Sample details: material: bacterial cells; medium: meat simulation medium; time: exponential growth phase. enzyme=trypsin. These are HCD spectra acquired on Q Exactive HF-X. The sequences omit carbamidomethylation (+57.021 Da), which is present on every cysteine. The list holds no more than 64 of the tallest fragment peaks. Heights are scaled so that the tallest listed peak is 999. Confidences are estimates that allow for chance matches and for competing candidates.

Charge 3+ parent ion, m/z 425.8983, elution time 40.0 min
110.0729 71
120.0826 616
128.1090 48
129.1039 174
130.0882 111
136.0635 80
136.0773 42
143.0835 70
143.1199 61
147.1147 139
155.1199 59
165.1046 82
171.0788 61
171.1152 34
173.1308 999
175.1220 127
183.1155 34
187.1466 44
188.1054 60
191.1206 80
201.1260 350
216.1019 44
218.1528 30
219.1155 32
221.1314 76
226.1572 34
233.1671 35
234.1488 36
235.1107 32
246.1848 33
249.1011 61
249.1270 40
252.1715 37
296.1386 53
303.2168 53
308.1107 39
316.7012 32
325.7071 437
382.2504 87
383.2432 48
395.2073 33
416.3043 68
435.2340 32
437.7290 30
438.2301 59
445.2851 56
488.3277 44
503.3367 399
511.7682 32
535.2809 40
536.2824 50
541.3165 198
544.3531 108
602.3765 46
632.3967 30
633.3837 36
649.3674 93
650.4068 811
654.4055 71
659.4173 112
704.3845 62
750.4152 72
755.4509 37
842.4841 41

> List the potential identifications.
* NTFASTLSAHVK - highly likely, 90%

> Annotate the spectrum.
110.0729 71 imm H
120.0826 616 imm F
128.1090 48 n/a
129.1039 174 y(1)-H2O
130.0882 111 y(1)-NH3
136.0635 80 n/a
136.0773 42 n/a
143.0835 70 n/a
143.1199 61 n/a
147.1147 139 y(1)
155.1199 59 n/a
165.1046 82 n/a
171.0788 61 n/a
171.1152 34 n/a
173.1308 999 n/a
175.1220 127 n/a
183.1155 34 n/a
187.1466 44 n/a
188.1054 60 a(2)
191.1206 80 n/a
201.1260 350 n/a
216.1019 44 b(2)
218.1528 30 n/a
219.1155 32 n/a
221.1314 76 n/a
226.1572 34 n/a
233.1671 35 n/a
234.1488 36 n/a
235.1107 32 n/a
246.1848 33 y(2)
249.1011 61 n/a
249.1270 40 n/a
252.1715 37 n/a
296.1386 53 int SAH
303.2168 53 n/a
308.1107 39 n/a
316.7012 32 n/a
325.7071 437 n/a
382.2504 87 n/a
383.2432 48 y(3)
395.2073 33 int SAHV
416.3043 68 n/a
435.2340 32 n/a
437.7290 30 n/a
438.2301 59 n/a
445.2851 56 n/a
488.3277 44 n/a
503.3367 399 n/a
511.7682 32 n/a
535.2809 40 n/a
536.2824 50 n/a
541.3165 198 y(5)
544.3531 108 n/a
602.3765 46 n/a
632.3967 30 n/a
633.3837 36 n/a
649.3674 93 n/a
650.4068 811 n/a
654.4055 71 y(6)
659.4173 112 n/a
704.3845 62 n/a
750.4152 72 n/a
755.4509 37 y(7)
842.4841 41 y(8)